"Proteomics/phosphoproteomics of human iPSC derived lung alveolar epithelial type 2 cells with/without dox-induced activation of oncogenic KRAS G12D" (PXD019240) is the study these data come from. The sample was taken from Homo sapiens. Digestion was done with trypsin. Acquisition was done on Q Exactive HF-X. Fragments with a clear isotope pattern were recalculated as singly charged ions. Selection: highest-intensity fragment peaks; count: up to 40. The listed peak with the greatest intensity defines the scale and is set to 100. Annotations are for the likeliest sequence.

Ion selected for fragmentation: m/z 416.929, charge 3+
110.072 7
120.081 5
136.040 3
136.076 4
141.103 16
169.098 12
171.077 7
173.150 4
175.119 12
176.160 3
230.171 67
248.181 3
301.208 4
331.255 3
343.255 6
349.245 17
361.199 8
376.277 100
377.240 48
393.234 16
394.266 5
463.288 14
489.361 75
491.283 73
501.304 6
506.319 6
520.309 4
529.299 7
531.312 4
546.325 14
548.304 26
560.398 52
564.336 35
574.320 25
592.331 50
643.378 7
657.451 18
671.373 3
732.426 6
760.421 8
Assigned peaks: y1 at 376.277; y2 at 489.361; y3 at 560.398; y4 at 657.451; b1 at 377.240; b2 at 491.283; b3 at 592.331; b5 at 760.421; b3-H2O at 574.320; b4-H2O at 671.373; a1 at 349.245; a2 at 463.288; a3 at 564.336; a5 at 732.426; int PA-CO at 141.103; int PA at 169.098; F immonium at 120.081; cleaved tag at 230.171
Sequence: [+229.1629]-FNTPALK[+229.1629], firm, 99%
Modifications: a TMT 6/10/11-plex tag on the N-terminus and a TMT 6/10/11-plex tag on K7
Cleavages seen: 6 of 6
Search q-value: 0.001
Organism: Homo sapiens
Order not fixed by the main ion series: none